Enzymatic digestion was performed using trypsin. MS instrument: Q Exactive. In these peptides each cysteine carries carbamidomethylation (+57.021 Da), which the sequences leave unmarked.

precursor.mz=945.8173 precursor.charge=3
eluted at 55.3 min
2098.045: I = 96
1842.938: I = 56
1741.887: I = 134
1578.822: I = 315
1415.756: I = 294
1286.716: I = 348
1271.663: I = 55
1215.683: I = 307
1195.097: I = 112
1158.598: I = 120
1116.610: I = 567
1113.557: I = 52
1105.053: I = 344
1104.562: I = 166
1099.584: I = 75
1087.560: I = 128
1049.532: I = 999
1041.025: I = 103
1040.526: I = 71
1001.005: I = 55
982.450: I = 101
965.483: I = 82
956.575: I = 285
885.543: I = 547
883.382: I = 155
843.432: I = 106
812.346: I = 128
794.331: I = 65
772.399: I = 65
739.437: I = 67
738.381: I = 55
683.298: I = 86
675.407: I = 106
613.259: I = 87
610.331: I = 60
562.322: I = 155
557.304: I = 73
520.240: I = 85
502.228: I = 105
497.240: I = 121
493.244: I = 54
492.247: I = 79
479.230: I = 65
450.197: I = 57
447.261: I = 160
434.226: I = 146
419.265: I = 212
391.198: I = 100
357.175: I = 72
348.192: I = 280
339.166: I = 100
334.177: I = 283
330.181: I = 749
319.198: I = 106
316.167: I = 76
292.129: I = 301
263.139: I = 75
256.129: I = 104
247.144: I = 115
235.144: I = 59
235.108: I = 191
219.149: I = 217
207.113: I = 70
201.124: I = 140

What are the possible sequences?
ISFVYQPASTYYEAVCAPLLKDTAK [secure]

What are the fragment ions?
ion	m/z
b(2)	201.124
int(SF-CO)	207.113
int(FV-CO)	219.149
int(SF)	235.108
int(VY-CO)	235.144
int(FV)	247.144
int(PAS)	256.129
int(VY)	263.139
int(YQ)	292.129
int(SFV-H2O)	316.167
y(3)	319.198
b(3)-H2O	330.181
int(SFV)	334.177
b(3)	348.192
int(PAST)	357.175
int(VYQ)	391.198
a(4)	419.265
y(4)	434.226
b(4)	447.261
int(SFVY)	497.240
int(PASTY)	520.240
y(5)	562.322
y(6)	675.407
b(6)	738.381
y(8)	885.543
y(9)	956.575
y(17)^2	965.483
y(18)^2	1001.005
y(19)-H2O^2	1040.526
y(19)-NH3^2	1041.025
y(19)^2	1049.532
y(10)-NH3	1099.584
y(20)-H2O^2	1104.562
y(20)-NH3^2	1105.053
y(20)^2	1113.557
y(10)	1116.610
y(21)^2	1195.097
y(11)	1215.683
y(12)	1286.716
y(13)	1415.756
y(14)	1578.822
y(15)	1741.887
y(16)	1842.938
y(19)	2098.045
Looks chimeric with: AFSAGADLAMLANTPVEGR [z=2] - y(5) 557.304, y(7) 772.399, y(8) 843.432, y(10) 1087.560, y(11) 1158.598